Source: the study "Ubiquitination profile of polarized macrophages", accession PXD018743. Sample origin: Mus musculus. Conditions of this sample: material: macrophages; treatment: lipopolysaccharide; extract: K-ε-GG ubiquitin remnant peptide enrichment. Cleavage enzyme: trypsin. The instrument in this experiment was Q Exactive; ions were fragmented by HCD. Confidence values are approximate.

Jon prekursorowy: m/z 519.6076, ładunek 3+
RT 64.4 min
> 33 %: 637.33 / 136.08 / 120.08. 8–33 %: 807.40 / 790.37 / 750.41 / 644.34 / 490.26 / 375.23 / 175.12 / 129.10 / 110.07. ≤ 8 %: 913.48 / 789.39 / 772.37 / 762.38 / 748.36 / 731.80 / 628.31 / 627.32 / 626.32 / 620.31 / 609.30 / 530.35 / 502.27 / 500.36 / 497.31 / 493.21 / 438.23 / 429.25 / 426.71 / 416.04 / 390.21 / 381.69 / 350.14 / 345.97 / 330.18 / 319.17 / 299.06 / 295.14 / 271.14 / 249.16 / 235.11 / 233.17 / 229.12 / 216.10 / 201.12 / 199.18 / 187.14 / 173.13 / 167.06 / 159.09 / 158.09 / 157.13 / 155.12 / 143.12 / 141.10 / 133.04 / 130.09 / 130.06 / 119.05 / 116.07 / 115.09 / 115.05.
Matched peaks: y1 +R 175.12, y3 +SL 375.23, y4 +D 490.26, y5 +F 637.33, y5 2+ 319.17, y6 +I 750.41, y7 +Y 913.48, b2 +SK[+114.0429] 330.18, b3 +V 429.25, b5 +TN 644.34, b6 +Y 807.40, y1-NH3 158.09, y5-NH3 620.31, b5-H2O 626.32, b5-NH3 627.32, b6-H2O 789.39, b6-NH3 790.37, VT-CO internal 173.13, VT internal 201.12, TN internal 216.10, FDS internal 350.14, Imm-F 120.08, Imm-Y 136.08
Proposed peptide: SK[+114.0429]VTNYIFDSLR
Match probability: 99%
Lower-ranked matches: nothing close
Elemental formula: C69H109N19O22
Explained intensity: 78%
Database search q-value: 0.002
Source protein: TBC1 domain family member 15 (Tbc1d15, Q9CXF4)
Taxon: Mus musculus
Measured neutral mass: 1555.801 Da